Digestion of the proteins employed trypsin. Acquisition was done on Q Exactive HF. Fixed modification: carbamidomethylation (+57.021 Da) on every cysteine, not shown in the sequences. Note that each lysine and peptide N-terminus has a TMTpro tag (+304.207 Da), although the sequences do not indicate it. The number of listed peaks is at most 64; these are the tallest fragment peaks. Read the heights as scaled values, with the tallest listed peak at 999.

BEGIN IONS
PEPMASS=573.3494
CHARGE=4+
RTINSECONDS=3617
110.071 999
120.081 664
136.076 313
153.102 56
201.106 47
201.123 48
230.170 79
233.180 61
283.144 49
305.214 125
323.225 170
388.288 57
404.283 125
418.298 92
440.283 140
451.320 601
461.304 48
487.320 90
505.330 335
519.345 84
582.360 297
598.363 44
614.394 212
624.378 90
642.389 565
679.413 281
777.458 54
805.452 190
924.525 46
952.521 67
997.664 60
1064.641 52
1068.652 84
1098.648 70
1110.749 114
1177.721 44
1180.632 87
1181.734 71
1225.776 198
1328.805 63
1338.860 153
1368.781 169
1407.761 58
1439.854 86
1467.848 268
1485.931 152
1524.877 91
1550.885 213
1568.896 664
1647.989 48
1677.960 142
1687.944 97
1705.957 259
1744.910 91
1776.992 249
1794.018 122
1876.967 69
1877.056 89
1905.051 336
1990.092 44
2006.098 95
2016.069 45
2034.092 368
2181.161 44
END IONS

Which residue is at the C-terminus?
Residue: lysine (K).

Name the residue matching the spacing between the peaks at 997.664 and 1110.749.
Here the gap is 113.085, a match for leucine or isoleucine (L/I) with its residue mass of 113.084.

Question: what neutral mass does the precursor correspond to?
Computed: 2289.368 Da. Method: (m/z − 1.00728) × 4.

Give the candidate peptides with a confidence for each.
VTHYFIDLNKK (prob. 0.99)

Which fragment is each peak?
451.320 = y(1), 997.664 = y(3), 1110.749 = y(4), 1225.776 = y(5), 1338.860 = y(6), 1485.931 = y(7), 404.283 = b(1), 505.330 = b(2), 642.389 = b(3), 805.452 = b(4), 952.521 = b(5), 1180.632 = b(7), 1407.761 = b(9), 487.320 = b(2)-H2O, 624.378 = b(3)-H2O, 614.394 = a(3), 777.458 = a(4), 924.525 = a(5), 110.071 = imm(H), 120.081 = imm(F), 136.076 = imm(Y), 305.214 = whole tag

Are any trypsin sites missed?
1 altogether: after K10.

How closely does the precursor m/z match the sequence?
By calculation the m/z is 573.3489, which means an error of +0.8 ppm.

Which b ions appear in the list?
b1, b2, b3, b4, b5, b7 and b9.